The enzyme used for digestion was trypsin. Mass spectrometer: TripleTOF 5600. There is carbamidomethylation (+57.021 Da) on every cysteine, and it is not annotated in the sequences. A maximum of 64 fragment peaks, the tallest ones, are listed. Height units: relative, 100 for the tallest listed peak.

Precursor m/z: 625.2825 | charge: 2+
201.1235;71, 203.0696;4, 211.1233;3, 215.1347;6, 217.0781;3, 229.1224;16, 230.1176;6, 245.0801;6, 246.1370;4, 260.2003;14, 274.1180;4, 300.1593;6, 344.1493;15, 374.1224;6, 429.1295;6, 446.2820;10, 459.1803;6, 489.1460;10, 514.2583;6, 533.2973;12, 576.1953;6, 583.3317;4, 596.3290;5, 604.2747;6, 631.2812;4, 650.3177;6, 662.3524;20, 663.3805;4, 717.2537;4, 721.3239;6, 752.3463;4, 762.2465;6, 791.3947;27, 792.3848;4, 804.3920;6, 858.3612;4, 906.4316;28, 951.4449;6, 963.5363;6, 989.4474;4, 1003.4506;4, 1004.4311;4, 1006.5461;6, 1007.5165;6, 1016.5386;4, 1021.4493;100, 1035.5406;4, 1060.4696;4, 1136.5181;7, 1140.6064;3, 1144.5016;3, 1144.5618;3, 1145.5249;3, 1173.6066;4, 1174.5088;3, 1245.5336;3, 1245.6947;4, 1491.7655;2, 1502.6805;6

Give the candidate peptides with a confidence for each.
DLDDEESWIK - 0.99

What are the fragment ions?
1021.4493 -> y8, 201.1235 -> a2, 906.4316 -> y7, 791.3947 -> y6, 662.3524 -> y5, 229.1224 -> b2, 344.1493 -> b3, 260.2003 -> y2, 446.2820 -> y3, 245.0801 -> int DE, 374.1224 -> int DEE, 459.1803 -> b4, 1003.4506 -> y8-H2O, 717.2537 -> b6, 1004.4311 -> y8-NH3

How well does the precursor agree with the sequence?
Calc. m/z 625.2828, error -0.5 ppm.